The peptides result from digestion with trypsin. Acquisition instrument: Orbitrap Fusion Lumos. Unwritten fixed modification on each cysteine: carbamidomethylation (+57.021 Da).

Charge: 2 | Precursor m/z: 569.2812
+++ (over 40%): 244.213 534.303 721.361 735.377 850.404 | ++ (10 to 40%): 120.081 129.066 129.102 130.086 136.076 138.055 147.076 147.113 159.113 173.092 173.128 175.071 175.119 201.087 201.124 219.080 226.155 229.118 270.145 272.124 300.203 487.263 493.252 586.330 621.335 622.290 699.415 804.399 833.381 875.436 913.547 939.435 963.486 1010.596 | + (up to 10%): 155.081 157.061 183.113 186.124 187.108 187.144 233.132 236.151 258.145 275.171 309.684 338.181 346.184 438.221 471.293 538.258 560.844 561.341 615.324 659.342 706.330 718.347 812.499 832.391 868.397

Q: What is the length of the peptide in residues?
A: Its length is 10 residues.

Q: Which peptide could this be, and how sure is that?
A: {"SSLDNSPVYR": 0.99}

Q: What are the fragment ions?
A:
* 136.08 = Y immonium
* 147.08 = a2
* 157.06 = b2-H2O
* 175.07 = b2
* 175.12 = y1
* 270.15 = b3-H2O
* 338.18 = y2
* 534.30 = y4
* 621.34 = y5
* 718.35 = y6-NH3
* 735.38 = y6
* 832.39 = y7-H2O
* 833.38 = y7-NH3
* 850.40 = y7
* 963.49 = y8
Another precursor seems to contribute: AEAM[Oxidation]VEFNGR (2+), giving b2 201.09, b3 272.12, y3 346.18, y4 493.25, y5 622.29, y6 721.36, y7 868.40, y8 939.44